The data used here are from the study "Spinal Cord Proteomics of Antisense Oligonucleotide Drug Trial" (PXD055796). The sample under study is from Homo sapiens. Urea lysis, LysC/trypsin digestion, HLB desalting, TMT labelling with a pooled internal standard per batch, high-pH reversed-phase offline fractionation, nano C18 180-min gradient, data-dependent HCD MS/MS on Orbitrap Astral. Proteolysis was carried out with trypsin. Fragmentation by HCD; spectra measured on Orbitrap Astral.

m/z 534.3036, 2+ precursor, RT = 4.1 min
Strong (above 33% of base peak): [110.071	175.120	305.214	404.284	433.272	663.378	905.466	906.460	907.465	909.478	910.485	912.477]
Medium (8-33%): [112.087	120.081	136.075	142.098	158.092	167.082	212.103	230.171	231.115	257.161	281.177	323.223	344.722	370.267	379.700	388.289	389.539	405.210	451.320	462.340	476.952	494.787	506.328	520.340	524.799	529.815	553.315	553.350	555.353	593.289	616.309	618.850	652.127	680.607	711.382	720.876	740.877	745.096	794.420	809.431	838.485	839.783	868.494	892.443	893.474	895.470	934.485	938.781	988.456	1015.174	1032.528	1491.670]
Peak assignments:
| m/z | ion |
|---|---|
| 175.120 | y1 +R |
| 593.289 | y5 |
| 404.284 | b1 +[+304.2071]-V |
| 663.378 | b4 +AGM |
| 794.420 | b5 +M |
| 893.474 | b6 +V |
| 158.092 | y1-NH3 |
| 257.161 | y2-NH3 |
| 112.087 | imm(R-NH3) |
| 305.214 | tag ion |
Best hit: [+304.2071]-VAGMMVR - 98%
Molecular formula: C39[13C]7H83N11[15N]2O11S2
Bond coverage: 5 of 6
Protein: Endoribonuclease Dicer (DICER1, Q9UPY3)
Residues the ladder does not order: G3-M4